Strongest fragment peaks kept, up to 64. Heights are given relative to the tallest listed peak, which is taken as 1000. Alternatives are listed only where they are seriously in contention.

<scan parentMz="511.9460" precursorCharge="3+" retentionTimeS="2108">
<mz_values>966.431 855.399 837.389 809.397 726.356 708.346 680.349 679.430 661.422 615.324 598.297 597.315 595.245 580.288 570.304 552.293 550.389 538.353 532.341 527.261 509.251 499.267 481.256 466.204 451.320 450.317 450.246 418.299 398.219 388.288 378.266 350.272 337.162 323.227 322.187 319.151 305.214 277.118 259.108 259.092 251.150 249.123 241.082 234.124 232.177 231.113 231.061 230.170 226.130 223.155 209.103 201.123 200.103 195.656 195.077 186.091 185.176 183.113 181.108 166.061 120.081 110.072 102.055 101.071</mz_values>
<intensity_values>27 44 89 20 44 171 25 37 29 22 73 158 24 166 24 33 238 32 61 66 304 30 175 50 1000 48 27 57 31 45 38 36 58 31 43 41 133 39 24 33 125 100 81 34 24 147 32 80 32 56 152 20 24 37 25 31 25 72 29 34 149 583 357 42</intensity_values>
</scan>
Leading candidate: EFLHAQEEVK(tmtpro) - almost certain, 99%
Modified residues: a TMTpro tag on K10
Mass error: +0.1 ppm
Matched intensity: 76%
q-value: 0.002
From protein: 26S proteasome regulatory subunit 6B (PSMC4, P43686)
Position in protein: 71-80
Taxon: Homo sapiens
Residues whose order the peaks leave open: E1-F2, L3-H4
Ions assigned: 101.07 immonium Q | 102.06 a(1)+ | 110.07 immonium H | 120.08 immonium F | 181.11 internal HA-CO | 200.10 internal AQ | 209.10 internal HA | 223.16 internal LH-CO | 241.08 internal EE-H2O | 249.12 a(2)+ | 251.15 internal LH | 259.09 internal EE | 259.11 b(2)-H2O+ | 277.12 b(2)+ | 305.21 cleaved tag | 322.19 internal LHA | 337.16 internal HAQ | 398.22 internal FLH | 450.25 internal LHAQ | 451.32 y(1)+ | 466.20 internal HAQE | 499.27 a(4)+ | 509.25 b(4)-H2O+ | 527.26 b(4)+ | 550.39 y(2)+ | 570.30 a(5)+ | 580.29 b(5)-H2O+ | 598.30 b(5)+ | 661.42 y(3)-H2O+ | 679.43 y(3)+ | 708.35 b(6)-H2O+ | 726.36 b(6)+ | 837.39 b(7)-H2O+ | 855.40 b(7)+ | 966.43 b(8)-H2O+

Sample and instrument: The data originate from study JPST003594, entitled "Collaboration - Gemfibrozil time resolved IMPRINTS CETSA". Source species: Homo sapiens. Sample details: strain: PC3; fraction: 18. The protease used was trypsin. Which instrument and fragmentation? Q Exactive and HCD.